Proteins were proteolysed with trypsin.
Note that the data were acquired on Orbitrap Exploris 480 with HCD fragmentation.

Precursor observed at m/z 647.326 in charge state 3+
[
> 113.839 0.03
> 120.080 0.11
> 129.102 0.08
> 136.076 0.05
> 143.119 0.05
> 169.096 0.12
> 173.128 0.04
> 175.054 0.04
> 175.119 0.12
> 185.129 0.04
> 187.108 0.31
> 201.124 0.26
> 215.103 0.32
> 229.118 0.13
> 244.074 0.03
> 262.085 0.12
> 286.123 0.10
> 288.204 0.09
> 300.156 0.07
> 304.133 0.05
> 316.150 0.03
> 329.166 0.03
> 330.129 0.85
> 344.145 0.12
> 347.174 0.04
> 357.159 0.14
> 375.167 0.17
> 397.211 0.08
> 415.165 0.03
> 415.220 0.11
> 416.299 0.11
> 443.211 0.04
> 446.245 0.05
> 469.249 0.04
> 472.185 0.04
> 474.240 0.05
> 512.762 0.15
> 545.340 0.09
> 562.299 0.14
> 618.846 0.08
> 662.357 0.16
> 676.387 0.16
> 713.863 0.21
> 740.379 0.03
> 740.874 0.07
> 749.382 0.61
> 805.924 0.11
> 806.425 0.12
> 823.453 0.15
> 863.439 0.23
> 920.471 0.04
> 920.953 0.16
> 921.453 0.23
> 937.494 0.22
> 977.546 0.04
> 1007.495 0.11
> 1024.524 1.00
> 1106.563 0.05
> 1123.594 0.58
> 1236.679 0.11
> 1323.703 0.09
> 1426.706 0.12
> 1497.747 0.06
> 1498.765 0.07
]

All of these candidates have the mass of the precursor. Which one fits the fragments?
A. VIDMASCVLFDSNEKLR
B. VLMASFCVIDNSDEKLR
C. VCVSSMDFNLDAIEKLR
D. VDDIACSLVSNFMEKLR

Answer: D
Per candidate, the matched b and y ions number 5 for A, 5 for B, 5 for C and 26 for D.

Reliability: 99%
Labelled peaks:
120.080  imm(F)
173.128  int SL-CO
175.054  int AC
175.119  y(1)+
185.129  int IA
187.108  a(2)+
201.124  int SL
215.103  b(2)+
229.118  int DI
244.074  int ACS-H2O
262.085  int ACS
286.123  int CSL-H2O
288.204  y(2)+
300.156  int DIA
304.133  int CSL
330.129  b(3)+
344.145  int DDI
375.167  int IACS
415.220  a(4)+
416.299  y(3)+
443.211  b(4)+
469.249  y(7)++
512.762  y(8)++
545.340  y(4)+
562.299  y(9)++
618.846  y(10)++
662.357  y(11)++
676.387  y(5)+
713.863  y(12)++
740.379  y(13)-H2O++
740.874  y(13)-NH3++
749.382  y(13)++
805.924  y(14)++
806.425  y(6)-NH3+
823.453  y(6)+
863.439  y(15)++
920.471  y(7)-NH3+
920.953  y(16)++
921.453  y(16)++ isotope
937.494  y(7)+
1007.495  y(8)-NH3+
1024.524  y(8)+
1106.563  y(9)-NH3+
1123.594  y(9)+
1236.679  y(10)+
1323.703  y(11)+
1426.706  y(12)+
1497.747  y(13)+